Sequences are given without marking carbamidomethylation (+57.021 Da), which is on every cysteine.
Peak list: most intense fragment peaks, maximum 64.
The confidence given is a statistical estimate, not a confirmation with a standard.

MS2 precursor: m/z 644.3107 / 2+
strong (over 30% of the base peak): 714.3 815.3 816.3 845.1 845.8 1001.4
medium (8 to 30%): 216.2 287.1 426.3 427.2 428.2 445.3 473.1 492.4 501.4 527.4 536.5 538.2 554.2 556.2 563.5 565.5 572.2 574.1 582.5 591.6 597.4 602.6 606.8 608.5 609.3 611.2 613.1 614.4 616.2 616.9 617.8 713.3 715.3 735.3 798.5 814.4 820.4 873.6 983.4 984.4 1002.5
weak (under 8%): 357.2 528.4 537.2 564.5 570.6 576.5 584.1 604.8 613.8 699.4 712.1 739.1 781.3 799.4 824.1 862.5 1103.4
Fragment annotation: b4+ at 287.1 | y3+ at 426.3 | b5+ at 473.1 | y7++ at 501.4 | y4+ at 554.2 | b6-H2O+ at 556.2 | y9++ at 572.2 | b6+ at 574.1 | y5+ at 714.3 | y5+ 13C at 715.3 | y6+ at 815.3 | y6+ 13C at 816.3 | b8-NH3+ at 845.1 | y7-H2O+ at 983.4 | y7+ at 1001.4 | y7+ 13C at 1002.5 | b10+ at 1103.4
Possible sequences:
1. SGAAWTCQQLR(+10): 99%
Mods: a heavy SILAC label on R11 | Chemical formula: C47[13C]6H84N14[15N]4O17S | Theoretical neutral mass: 1286.6065 Da | Error: +0.3 ppm | Matched intensity: 47% | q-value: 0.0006 | From protein: Large ribosomal subunit protein uL29m (MRPL47, Q9HD33) | Precursor neutral mass: 1286.607 Da | Residues whose order the peaks leave open: S1-G2, Q9-L10

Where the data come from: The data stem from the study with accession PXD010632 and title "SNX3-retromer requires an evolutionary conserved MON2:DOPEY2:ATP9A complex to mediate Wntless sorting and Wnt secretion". Sample: Homo sapiens. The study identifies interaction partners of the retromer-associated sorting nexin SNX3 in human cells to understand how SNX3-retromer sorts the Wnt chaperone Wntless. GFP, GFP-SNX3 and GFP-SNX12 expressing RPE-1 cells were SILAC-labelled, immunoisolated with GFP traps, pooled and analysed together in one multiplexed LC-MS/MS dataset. Sample details: strain: RPE-1; material: cell lysate; extract: GFP nanotrap immunoprecipitation; silac channels: GFP (light), GFP-SNX3 (medium), GFP-SNX12 (heavy). Protein cleavage by trypsin. Which instrument and fragmentation? LTQ Orbitrap Velos and CID. MS2 resolution: low (0.5 m/z tolerance).